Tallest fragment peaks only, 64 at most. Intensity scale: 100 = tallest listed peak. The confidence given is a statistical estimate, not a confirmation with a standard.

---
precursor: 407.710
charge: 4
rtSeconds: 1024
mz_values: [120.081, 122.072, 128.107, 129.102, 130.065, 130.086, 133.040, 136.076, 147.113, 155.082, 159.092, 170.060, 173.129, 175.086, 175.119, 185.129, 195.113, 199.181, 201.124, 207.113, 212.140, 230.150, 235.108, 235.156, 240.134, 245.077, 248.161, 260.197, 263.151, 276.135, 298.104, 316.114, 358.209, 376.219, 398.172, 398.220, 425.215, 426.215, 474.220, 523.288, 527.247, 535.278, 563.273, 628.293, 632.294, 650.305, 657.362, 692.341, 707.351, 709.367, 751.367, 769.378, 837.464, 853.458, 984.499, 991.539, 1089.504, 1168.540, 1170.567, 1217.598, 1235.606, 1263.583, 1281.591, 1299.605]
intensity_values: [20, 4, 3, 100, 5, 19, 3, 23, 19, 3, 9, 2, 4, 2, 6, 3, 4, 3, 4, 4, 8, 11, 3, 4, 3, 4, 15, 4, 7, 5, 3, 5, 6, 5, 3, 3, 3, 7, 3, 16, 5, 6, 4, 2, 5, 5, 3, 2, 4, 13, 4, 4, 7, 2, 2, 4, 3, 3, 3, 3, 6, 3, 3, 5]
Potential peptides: {"VTKEDAM(ox)KWFQTK": 0.99}
Theoretical neutral mass: 1626.8076 Da | Matched intensity: 63% | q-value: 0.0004 | Protein: 60S ribosomal protein L11a, putative (PF3D7_0719600, Q8IBQ6) | Location: 154-166 | Residues whose order the peaks leave open: V1-T2, D5-A6
Peak identities:
120.081 → F immonium
129.102 → y1-H2O
130.086 → y1-NH3
147.113 → y1
159.092 → W immonium
173.129 → a2
201.124 → b2
230.150 → y2-H2O
248.161 → y2
298.104 → EDA-H2O internal
316.114 → EDA internal
358.209 → y3-H2O
376.219 → y3
474.220 → TKED internal
523.288 → y4
650.305 → y10 2+
692.341 → y5-NH3
709.367 → y5
837.464 → y6
984.499 → y7
991.539 → y8-CH4SO
1170.567 → y9
1235.606 → y10-CH4SO
1281.591 → y10-H2O
1299.605 → y10

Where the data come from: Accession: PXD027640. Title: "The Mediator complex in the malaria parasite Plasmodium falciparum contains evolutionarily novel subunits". Taxonomy: Plasmodium falciparum 3D7. Sample conditions: strain: 3D7; genotype: PfMed31 HA-tagged; treatment: bait: PfMed31-HA. Peptides were produced with trypsin as the protease. Data acquired on Q Exactive.